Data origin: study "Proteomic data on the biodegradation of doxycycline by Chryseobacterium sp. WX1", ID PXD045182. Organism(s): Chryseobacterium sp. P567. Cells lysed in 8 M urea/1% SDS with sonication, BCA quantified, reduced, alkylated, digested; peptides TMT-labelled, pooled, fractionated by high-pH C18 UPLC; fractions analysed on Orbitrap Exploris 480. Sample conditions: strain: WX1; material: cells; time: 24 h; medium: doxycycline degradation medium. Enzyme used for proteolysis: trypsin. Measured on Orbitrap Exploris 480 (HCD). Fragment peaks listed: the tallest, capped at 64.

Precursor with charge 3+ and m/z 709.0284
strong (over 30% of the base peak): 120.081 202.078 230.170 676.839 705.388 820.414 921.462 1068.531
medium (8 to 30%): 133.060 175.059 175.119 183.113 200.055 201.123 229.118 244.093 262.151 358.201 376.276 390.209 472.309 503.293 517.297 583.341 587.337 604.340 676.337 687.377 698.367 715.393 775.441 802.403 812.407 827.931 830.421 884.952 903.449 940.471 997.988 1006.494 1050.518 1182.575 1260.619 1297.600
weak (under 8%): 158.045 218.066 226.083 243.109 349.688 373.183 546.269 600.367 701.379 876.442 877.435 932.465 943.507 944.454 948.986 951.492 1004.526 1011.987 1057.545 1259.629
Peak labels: immonium F at 120.081; y1+ at 175.119; a2+ at 201.123; b2+ at 229.118; cleaved tag at 230.170; internal QN at 243.109; internal DQ at 244.093; y2+ at 262.151; y3-NH3+ at 373.183; y3+ at 390.209; internal NK[TMT6plex] at 472.309; y4+ at 503.293; internal NK[TMT6plex]D at 587.337; internal QNK[TMT6plex] at 600.367; y5+ at 604.340; y6-H2O+ at 687.377; internal NK[TMT6plex]DN at 701.379; y6+ at 705.388; internal DQNK[TMT6plex] at 715.393; y7-H2O+ at 802.403; y7+ at 820.414; y12++ at 827.931; y13-NH3++ at 876.442; y13++ at 884.952; y8-H2O+ at 903.449; y8+ at 921.462; b14++ at 932.465; y14-NH3++ at 940.471; b6+ at 943.507; y14++ at 948.986; y15-NH3++ at 997.988; y15++ at 1006.494; y9-H2O+ at 1050.518; b7+ at 1057.545; y9+ at 1068.531; y10+ at 1182.575; y11+ at 1297.600
Putative peptide: IDQNK[TMT6plex]DNFTDTTLQSR (secure, 99%)
Mods: a TMT 6/10/11-plex tag on K5 | Elemental formula: C86[13C]4H146N25[15N]O33 | Precursor mass error: -0.8 ppm | Explained intensity: 64% | Bond coverage: 15 of 15